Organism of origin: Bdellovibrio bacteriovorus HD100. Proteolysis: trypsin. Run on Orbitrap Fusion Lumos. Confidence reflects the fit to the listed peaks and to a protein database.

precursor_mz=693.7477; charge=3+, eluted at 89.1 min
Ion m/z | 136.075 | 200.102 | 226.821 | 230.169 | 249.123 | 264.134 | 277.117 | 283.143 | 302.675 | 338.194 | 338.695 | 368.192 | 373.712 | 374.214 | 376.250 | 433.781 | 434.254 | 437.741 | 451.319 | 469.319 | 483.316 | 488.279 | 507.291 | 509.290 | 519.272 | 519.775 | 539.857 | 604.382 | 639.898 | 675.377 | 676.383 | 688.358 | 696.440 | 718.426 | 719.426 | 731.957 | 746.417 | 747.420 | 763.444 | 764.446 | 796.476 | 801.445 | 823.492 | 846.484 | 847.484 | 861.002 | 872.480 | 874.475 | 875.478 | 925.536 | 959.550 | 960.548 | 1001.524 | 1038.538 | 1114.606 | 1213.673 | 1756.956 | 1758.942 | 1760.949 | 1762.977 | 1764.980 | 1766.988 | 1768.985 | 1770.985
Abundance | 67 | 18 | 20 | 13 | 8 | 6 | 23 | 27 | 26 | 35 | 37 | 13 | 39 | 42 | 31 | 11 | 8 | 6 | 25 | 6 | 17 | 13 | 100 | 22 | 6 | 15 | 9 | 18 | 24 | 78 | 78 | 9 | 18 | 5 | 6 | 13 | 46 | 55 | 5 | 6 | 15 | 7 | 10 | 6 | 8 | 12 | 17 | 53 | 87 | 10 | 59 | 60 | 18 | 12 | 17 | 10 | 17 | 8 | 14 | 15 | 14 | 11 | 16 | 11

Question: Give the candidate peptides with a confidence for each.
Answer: (tmtpro)-EK(tmtpro)VLEALAEELAR [0.99]

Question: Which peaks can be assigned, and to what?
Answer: b6^2 639.898 | y9 1001.524 | b7^2 696.440 | b5^2 604.382 | y8 872.480 | y10 1114.606 | b3^2 483.316 | b9^2 796.476 | y4 488.279 | b8^2 731.957 | b10^2 861.002 | b2^2 433.781 | y11 1213.673 | y12^2 823.492 | y6 688.358 | b4^2 539.857 | b1 434.254 | y7 801.445